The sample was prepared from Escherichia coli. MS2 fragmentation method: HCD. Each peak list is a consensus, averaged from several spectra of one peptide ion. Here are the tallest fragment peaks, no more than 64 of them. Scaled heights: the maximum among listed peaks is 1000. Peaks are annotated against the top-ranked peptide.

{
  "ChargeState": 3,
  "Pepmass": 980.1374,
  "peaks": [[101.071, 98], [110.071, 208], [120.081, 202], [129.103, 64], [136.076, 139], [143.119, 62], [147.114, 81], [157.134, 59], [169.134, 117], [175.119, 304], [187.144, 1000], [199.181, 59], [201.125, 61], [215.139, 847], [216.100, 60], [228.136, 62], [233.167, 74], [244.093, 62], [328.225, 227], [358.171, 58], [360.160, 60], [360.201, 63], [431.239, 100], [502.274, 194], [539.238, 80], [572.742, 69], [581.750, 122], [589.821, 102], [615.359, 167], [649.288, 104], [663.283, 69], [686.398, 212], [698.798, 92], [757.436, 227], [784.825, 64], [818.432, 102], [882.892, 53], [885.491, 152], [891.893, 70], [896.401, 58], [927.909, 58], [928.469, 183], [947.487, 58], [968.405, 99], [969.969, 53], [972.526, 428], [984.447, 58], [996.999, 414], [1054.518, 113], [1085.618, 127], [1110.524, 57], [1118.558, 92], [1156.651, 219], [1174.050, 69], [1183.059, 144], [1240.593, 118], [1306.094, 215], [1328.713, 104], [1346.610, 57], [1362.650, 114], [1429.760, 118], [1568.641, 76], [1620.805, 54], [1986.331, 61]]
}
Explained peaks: y1 +R 175.119, y3 +AN 360.201, y4 +A 431.239, y5 +A 502.274, y6 +I 615.359, y7 +A 686.398, y8 +A 757.436, y9 +Q 885.491, y10 +S 972.526, y11 +L 1085.618, y12 +A 1156.651, y17^2+ 818.432, y19^2+ +GY 928.469, y20^2+ +H 996.999, y21^2+ +D 1054.518, y22^2+ +Q 1118.558, y23^2+ +E 1183.059, y24^2+ +D 1240.593, y25^2+ +M 1306.094, y26^2+ +L 1362.650, b2 +TL 215.139, b3 +L 328.225, b16^2+ 891.893, y23-H2O^2+ 1174.050, b16-H2O^2+ 882.892, a2 187.144, LS internal 201.125, SQ internal 216.100, QD internal 244.093, SQAA internal 358.171, LMD internal 360.160, immonium Q 101.071, immonium H 110.071, immonium Y 136.076
Peptide matches:
1) TLLMDEQDHGYALTGDALSQAAIAAANR with a sodium ion in place of a proton (+21.982 Da); the site is not settled [99%]
Source protein: Cytidine deaminase (cdd, P0ABF6); Residues: 174-201; Species: Escherichia coli